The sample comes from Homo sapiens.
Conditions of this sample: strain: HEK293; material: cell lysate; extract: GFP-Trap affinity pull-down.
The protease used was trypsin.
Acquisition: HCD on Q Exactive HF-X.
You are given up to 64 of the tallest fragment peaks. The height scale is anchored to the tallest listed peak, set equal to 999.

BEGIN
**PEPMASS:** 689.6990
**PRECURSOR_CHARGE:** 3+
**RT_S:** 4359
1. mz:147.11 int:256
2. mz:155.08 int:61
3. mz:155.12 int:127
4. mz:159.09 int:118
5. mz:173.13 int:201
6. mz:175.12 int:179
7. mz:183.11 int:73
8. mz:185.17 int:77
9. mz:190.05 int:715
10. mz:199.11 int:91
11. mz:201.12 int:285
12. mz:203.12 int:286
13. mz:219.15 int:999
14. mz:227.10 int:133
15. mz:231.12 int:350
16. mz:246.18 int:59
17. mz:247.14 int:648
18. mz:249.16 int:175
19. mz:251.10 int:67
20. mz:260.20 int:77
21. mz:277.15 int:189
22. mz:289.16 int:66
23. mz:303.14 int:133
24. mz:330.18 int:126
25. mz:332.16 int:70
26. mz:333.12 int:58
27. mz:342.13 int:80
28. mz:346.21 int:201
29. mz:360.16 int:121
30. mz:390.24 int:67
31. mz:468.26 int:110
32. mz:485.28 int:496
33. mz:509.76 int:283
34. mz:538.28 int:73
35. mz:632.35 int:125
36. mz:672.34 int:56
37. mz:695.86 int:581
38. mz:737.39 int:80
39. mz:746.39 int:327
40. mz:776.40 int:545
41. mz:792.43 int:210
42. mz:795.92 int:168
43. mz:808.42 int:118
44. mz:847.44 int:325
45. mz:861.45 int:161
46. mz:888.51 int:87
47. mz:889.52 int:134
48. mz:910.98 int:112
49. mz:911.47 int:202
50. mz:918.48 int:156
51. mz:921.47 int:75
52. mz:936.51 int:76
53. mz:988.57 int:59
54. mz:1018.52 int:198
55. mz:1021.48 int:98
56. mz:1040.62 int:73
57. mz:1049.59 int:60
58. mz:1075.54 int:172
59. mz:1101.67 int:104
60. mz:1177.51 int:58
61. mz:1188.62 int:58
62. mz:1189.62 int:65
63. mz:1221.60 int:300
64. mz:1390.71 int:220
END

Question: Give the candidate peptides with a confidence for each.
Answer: FVVMVTPEDLKANAEYIK 0.99

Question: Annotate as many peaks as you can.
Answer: y1 at 147.11, a2 at 219.15, b2 at 247.14, y2 at 260.20, internal VVM at 330.18, internal MVT at 332.16, internal PED at 342.13, b3 at 346.21, y12^2 at 695.86, y6 at 737.39, y13^2 at 746.39, y14^2 at 795.92, y7 at 808.42, y15^2 at 861.45, y16^2 at 910.98, y16^2+i at 911.47, y8 at 936.51, y9 at 1049.59, y12 at 1390.71